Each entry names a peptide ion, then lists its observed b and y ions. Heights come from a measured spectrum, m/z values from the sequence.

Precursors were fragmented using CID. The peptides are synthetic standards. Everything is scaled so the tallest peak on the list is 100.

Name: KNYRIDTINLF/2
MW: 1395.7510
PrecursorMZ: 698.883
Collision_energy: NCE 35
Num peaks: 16
279.170 2 y2
393.213 2 y3
502.780 8 b8++
506.297 1 y4
559.801 42 b9++
562.310 3 b4
607.345 33 y5
616.343 100 b10++
675.394 5 b5
790.421 19 b6
891.468 3 b7
991.557 1 y8
1004.552 19 b8
1118.595 8 b9
1154.620 2 y9
1268.663 8 y10

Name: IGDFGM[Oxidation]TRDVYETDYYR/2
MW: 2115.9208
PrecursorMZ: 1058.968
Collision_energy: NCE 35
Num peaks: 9
501.246 33 y3
717.320 12 y5
916.401 100 y14++
973.915 8 y15++
1009.441 17 b9
1108.509 17 b10
1223.521 4 y9
1400.615 8 b12
1616.690 25 b14

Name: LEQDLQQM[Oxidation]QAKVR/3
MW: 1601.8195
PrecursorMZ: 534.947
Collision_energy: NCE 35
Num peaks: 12
243.134 18 b2
371.193 3 b3
374.710 3 y6++
438.740 8 y7++
486.219 4 b4
502.769 11 y8++
559.311 8 y9++
599.304 3 b5
616.824 23 y10++
680.854 100 y11++
727.362 2 b6
745.375 26 y12++

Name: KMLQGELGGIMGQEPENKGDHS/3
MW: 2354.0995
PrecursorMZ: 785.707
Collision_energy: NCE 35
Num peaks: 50
243.109 5 y2
260.143 2 b2
329.151 1 y6++
373.227 5 b3
415.157 7 y4
429.231 3 b8++
442.199 19 y8++
501.285 4 b4
506.720 3 y9++
514.284 4 b10++
543.252 6 y5
558.307 2 b5
570.749 4 y10++
579.804 2 b11++
599.260 18 y11++
608.315 3 b12++
657.295 16 y6
664.780 21 y12++
672.344 8 b13++
687.349 11 b6
721.322 8 y13++
736.865 27 b14++
749.833 15 y14++
778.344 9 y15++
800.433 8 b7
834.886 17 y16++
849.913 2 b16++
857.455 6 b8
883.390 100 y8
899.407 13 y17++
906.935 3 b17++
914.476 19 b9
927.918 44 y18++
970.982 2 b18++
991.947 16 y19++
999.493 6 b19++
1012.433 16 y9
1027.560 55 b10
1048.489 60 y20++
1057.006 58 b20++
1114.010 62 y21++
1125.536 3 b21++
1140.492 4 y10
1158.601 26 b11
1197.513 21 y11
1215.622 9 b12
1328.554 9 y12
1343.681 6 b13
1472.724 15 b14
1555.681 2 y15

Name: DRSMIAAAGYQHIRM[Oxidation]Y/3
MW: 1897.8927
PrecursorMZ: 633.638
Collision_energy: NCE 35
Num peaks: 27
329.117 8 y2
359.167 15 b3
368.184 31 y5++
373.187 8 b7++
437.216 8 b9++
485.218 77 y3
490.208 8 b4
513.745 15 y7++
518.748 8 b10++
542.256 15 y8++
577.774 15 y9++
598.302 62 y4
603.292 23 b5
651.306 100 b12++
674.329 31 b6
707.848 69 b13++
735.361 85 y5
745.366 54 b7
785.899 62 b14++
814.390 15 y14++
816.403 46 b8
859.417 15 b15++
863.419 38 y6
873.425 85 b9
1036.488 31 b10
1083.504 15 y8
1164.547 31 b11

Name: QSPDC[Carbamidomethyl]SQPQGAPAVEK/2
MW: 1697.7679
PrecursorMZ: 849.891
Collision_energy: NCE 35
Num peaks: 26
276.155 4 y2
375.224 3 y3
428.178 6 b4
446.261 1 y4
543.314 48 y5
588.208 11 b5
614.351 6 y6
636.306 3 y12++
671.372 17 y7
675.240 3 b6
742.346 94 y14++
785.862 16 y15++
799.431 2 y8
803.299 12 b7
896.484 100 y9
900.352 1 b8
1024.542 7 y10
1028.410 3 b9
1085.432 2 b10
1111.574 10 y11
1156.469 14 b11
1271.605 6 y12
1324.559 1 b13
1423.627 4 b14
1483.685 4 y14
1552.670 3 b15

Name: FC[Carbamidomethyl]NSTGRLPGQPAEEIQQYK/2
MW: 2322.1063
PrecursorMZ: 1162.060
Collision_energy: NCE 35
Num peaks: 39
422.149 1 b3
438.235 3 y3
509.181 2 b4
566.293 10 y4
617.309 6 y10++
645.820 4 y11++
658.314 3 b12++
667.250 5 b6
679.377 13 y5
758.354 5 b14++
808.420 13 y6
823.352 28 b7
828.939 6 y14++
857.450 18 y15++
879.417 3 b16++
907.973 15 y16++
936.436 49 b8
937.463 9 y7
943.447 14 b17++
951.489 6 y17++
1007.476 16 b18++
1008.500 15 y8
1033.488 7 b9
1088.526 19 y19++
1090.510 13 b10
1105.552 85 y9
1218.568 100 b11
1233.611 1 y10
1290.632 3 y11
1315.621 4 b12
1386.658 16 b13
1387.685 44 y12
1500.769 4 y13
1515.701 33 b14
1644.744 22 b15
1656.870 3 y14
1713.892 4 y15
1757.828 22 b16
1885.886 15 b17

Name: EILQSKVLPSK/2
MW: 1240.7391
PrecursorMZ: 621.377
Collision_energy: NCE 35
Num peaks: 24
234.145 5 y2
243.134 10 b2
331.198 76 y3
356.218 10 b3
399.740 5 b7++
443.771 7 y8++
444.282 29 y4
456.282 5 b8++
484.277 10 b4
500.314 100 y9++
504.808 5 b9++
543.350 24 y5
548.324 10 b10++
556.856 17 y10++
571.309 12 b5
671.445 17 y6
699.404 10 b6
758.477 57 y7
798.472 19 b7
886.536 36 y8
911.556 57 b8
999.620 29 y9
1008.609 5 b9
1095.641 17 b10

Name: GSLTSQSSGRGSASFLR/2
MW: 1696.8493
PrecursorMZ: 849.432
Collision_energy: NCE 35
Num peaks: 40
288.203 5 y2
359.193 13 b4
435.271 10 y3
446.225 5 b5
447.251 5 y8++
475.762 8 y9++
481.239 3 b10++
509.749 5 b11++
519.278 15 y10++
522.303 21 y4
553.265 5 b12++
562.794 8 y11++
574.283 5 b6
588.784 5 b13++
593.341 21 y5
626.823 23 y12++
632.300 8 b14++
661.315 18 b7
670.339 21 y13++
680.373 28 y6
705.834 8 b15++
720.863 21 y14++
737.394 100 y7
748.347 10 b8
762.376 5 b16++
777.405 23 y15++
805.369 26 b9
820.921 18 y16++
893.495 3 y8
950.517 10 y9
961.470 51 b10
1018.491 13 b11
1037.549 5 y10
1105.523 15 b12
1124.581 5 y11
1176.560 21 b13
1263.592 21 b14
1339.671 3 y13
1410.661 26 b15
1523.745 79 b16

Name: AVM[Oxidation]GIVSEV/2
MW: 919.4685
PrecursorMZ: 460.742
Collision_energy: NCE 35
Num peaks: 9
171.113 17 b2
247.129 7 y2
318.148 18 b3
433.229 13 y4
488.254 6 b5
546.313 2 y5
603.335 63 y6
750.370 100 y7
803.397 51 b8

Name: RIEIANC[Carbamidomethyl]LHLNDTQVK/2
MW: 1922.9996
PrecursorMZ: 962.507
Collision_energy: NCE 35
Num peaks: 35
374.240 1 y3
399.235 6 b3
475.287 37 y4
512.319 7 b4
554.290 10 b9++
583.356 9 b5
590.314 6 y5
610.832 12 b10++
667.854 13 b11++
671.333 1 y11++
697.399 10 b6
704.357 16 y6
725.367 25 b12++
763.393 3 y13++
775.891 22 b13++
817.441 29 y7
827.914 1 y14++
839.920 100 b14++
857.430 16 b7
884.457 1 y15++
889.454 96 b15++
954.500 29 y8
970.514 16 b8
1067.584 9 y9
1107.573 38 b9
1220.657 44 b10
1227.615 9 y10
1334.700 15 b11
1341.658 4 y11
1412.695 7 y12
1449.727 88 b12
1525.779 6 y13
1550.774 7 b13
1654.822 3 y14
1777.901 1 b15

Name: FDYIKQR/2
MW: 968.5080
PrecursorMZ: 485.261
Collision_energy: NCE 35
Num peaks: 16
175.119 7 y1
263.103 13 b2
272.682 1 y4++
303.178 19 y2
334.176 1 b5++
354.214 100 y5++
398.205 3 b6++
411.727 32 y6++
426.166 27 b3
431.272 57 y3
539.250 4 b4
544.357 29 y4
667.345 1 b5
707.420 32 y5
795.404 4 b6
822.447 5 y6